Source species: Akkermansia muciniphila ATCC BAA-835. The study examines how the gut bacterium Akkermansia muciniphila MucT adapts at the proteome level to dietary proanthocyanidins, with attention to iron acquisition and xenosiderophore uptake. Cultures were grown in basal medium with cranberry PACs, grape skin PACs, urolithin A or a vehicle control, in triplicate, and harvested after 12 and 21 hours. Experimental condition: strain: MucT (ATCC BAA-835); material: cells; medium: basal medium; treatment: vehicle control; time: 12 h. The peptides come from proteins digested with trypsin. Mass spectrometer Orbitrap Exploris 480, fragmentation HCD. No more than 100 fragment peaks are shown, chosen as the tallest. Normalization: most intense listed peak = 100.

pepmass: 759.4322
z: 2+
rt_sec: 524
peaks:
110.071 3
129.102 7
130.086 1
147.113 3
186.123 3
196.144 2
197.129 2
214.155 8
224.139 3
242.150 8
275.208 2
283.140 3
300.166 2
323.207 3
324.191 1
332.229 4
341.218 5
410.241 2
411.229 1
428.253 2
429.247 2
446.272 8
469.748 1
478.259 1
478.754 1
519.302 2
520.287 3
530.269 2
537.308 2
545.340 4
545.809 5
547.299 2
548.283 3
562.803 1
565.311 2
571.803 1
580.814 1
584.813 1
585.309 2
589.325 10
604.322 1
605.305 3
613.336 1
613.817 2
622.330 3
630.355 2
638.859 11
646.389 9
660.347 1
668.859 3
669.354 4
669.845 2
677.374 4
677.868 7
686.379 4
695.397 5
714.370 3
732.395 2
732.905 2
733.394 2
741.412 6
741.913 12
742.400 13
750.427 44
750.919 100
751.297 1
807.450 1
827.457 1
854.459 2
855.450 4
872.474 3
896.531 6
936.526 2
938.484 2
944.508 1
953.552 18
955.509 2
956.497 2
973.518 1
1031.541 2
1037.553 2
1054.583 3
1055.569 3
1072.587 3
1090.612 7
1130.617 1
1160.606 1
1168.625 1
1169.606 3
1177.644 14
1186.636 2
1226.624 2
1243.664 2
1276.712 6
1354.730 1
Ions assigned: {"110.07": "Imm-H", "129.10": "y1-H2O", "130.09": "y1-NH3", "147.11": "y1", "186.12": "internal-GK", "214.16": "a2", "224.14": "b2-H2O", "242.15": "b2", "275.21": "y2", "300.17": "internal-NGK", "323.21": "b3-H2O", "324.19": "b3-NH3", "332.23": "y3", "341.22": "b3", "410.24": "b4-H2O", "428.25": "b4", "429.25": "y4-NH3", "446.27": "y4", "478.26": "b9-H2O^2", "478.75": "b9-NH3^2", "545.34": "y5", "545.81": "y10^2", "547.30": "b5-H2O", "548.28": "b5-NH3", "565.31": "b5", "580.81": "y11-NH3^2", "584.81": "b11-H2O^2", "585.31": "b11-NH3^2", "589.33": "y11^2", "604.32": "b6-H2O", "605.31": "b6-NH3", "613.82": "b12-NH3^2", "622.33": "b6", "638.86": "y12^2", "646.39": "y6", "677.37": "b13-H2O^2", "677.87": "b13-NH3^2", "686.38": "b13^2", "695.40": "y13^2", "750.43": "prec-H2O^2", "750.92": "prec-NH3^2", "854.46": "b8-H2O", "855.45": "b8-NH3", "872.47": "b8", "896.53": "y8", "936.53": "y9-NH3", "953.55": "y9", "955.51": "b9-H2O", "956.50": "b9-NH3", "973.52": "b9", "1054.58": "b10-H2O", "1055.57": "b10-NH3", "1072.59": "b10", "1090.61": "y10", "1160.61": "y11-NH3", "1168.63": "b11-H2O", "1169.61": "b11-NH3", "1177.64": "y11", "1186.64": "b11", "1226.62": "b12-NH3", "1243.66": "b12", "1276.71": "y12", "1354.73": "b13-NH3"}
Putative peptide: QLVSHGHITVNGKK
Match probability: 99%
PTMs: none
Monoisotopic mass: 1516.8474 Da
Mass error: +1.6 ppm
Explained intensity: 82%
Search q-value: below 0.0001
Protein's organism: Akkermansia muciniphila
Measured neutral mass: 1516.850 Da